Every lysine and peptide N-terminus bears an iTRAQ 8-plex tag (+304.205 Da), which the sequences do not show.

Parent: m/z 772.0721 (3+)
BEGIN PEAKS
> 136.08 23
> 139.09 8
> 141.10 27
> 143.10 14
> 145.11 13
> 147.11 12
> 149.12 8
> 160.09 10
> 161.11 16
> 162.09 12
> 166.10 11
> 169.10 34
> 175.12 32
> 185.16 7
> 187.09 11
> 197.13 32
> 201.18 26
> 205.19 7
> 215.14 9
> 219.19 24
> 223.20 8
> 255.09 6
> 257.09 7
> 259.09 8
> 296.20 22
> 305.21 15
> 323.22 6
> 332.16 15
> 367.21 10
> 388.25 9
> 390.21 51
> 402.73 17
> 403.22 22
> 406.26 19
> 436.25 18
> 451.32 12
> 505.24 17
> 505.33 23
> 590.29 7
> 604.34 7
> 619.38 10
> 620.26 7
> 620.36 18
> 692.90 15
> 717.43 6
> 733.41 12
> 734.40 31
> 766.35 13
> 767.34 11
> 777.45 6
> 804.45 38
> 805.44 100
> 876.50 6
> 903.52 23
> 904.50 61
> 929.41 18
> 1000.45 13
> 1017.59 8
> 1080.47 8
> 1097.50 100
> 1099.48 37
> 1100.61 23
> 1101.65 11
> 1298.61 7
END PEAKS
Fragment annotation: 1097.50 y9 | 805.44 b5 | 904.50 b6 | 390.21 y3 | 169.10 internal PA | 197.13 internal VP | 175.12 y1 | 734.40 b4 | 141.10 internal PA-CO | 505.33 b2 | 136.08 immonium Y | 406.26 b1 | 929.41 y7 | 505.24 y4 | 332.16 internal PAY | 305.21 tag ion | 766.35 y6 | 1000.45 y8 | 215.14 internal IT | 1017.59 b7 | 1080.47 y9-NH3 | 876.50 a6
Interpretation: TVN[Deamidated]NAVITVPAYFNDSQR
Confidence: 0.60
Other candidates: TVNN[Deamidated]AVITVPAYFNDSQR (0.35)
Organism: Acanthochromis polyacanthus
Precursor neutral mass: 2313.194 Da

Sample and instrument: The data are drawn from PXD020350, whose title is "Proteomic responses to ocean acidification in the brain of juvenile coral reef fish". Sample species: Acanthochromis polyacanthus. Sample conditions: material: whole brain; time: juvenile, 5 weeks old; extract: protein, tryptic peptides, SCX fractionated; mixed channels: control and elevated CO2 (short-term, long-term, inter-generational) for sensitive and tolerant parental phenotypes. Peptides were produced with trypsin as the protease. The measurements were made on Q Exactive HF.